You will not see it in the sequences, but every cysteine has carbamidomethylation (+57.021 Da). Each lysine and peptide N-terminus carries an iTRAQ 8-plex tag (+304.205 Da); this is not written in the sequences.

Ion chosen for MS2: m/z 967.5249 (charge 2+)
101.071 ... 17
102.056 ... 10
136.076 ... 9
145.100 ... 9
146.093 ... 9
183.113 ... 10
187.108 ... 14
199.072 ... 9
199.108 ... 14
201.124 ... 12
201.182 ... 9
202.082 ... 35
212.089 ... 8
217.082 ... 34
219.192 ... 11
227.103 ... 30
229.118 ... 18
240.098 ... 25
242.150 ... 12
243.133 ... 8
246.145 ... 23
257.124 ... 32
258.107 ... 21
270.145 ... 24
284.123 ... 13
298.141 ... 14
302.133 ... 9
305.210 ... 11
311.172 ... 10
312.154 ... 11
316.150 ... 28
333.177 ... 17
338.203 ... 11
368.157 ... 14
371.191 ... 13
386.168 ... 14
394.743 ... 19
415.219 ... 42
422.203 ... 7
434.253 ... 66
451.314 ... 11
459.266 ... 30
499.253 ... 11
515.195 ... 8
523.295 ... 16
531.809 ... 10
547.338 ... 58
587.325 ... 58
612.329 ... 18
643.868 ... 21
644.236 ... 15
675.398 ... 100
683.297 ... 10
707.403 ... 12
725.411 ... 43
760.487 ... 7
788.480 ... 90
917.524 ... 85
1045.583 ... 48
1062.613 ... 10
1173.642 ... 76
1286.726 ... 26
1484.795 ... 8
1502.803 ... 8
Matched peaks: 246.145 y2 +NL, 333.177 y3 +S, 434.253 b1 +E, 547.338 b2 +I, 675.398 b3 +Q, 788.480 b4 +I, 917.524 b5 +E, 1045.583 b6 +Q, 1173.642 b7 +Q, 1286.726 b8 +I, 1502.803 b10 +SE, 229.118 y2-NH3, 316.150 y3-NH3, 415.219 y4-NH3, 1484.795 b10-H2O, 760.487 a4, 183.113 internal IS-H2O, 187.108 internal VS, 199.072 internal SE-H2O, 201.124 internal IS, 202.082 internal SN, 217.082 internal SE, 240.098 internal EQ-H2O, 242.150 internal IQ, 243.133 internal IE, 257.124 internal QQ, 258.107 internal EQ, 368.157 internal EQQ-H2O, 371.191 internal QIE, 386.168 internal EQQ, 499.253 internal QIEQ, 101.071 imm. Q, 102.056 imm. E
Peptide: EIQIEQQISEVSNL (99%)
Modifications: only the fixed ones
Formula: C76[13C]7H140N21[15N]O30
Theoretical neutral mass: 1933.0311 Da
Precursor mass error: +2.1 ppm
Share of listed intensity explained: 67%
Bond coverage: 11 of 13
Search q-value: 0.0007
Protein match: Putative ribosome-binding protein 1-like isoform X11 (C7M84_012482, A0A423UA04)
Species: Penaeus vannamei
Observed mass: 1933.035 Da
Termini: one end was not made by the enzyme

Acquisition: The sample was sourced from Penaeus vannamei. Experimental condition: material: hepatopancreas; treatment: white spot syndrome virus infection; time: 12 h post infection. Enzyme: trypsin. Acquired on Q Exactive HF.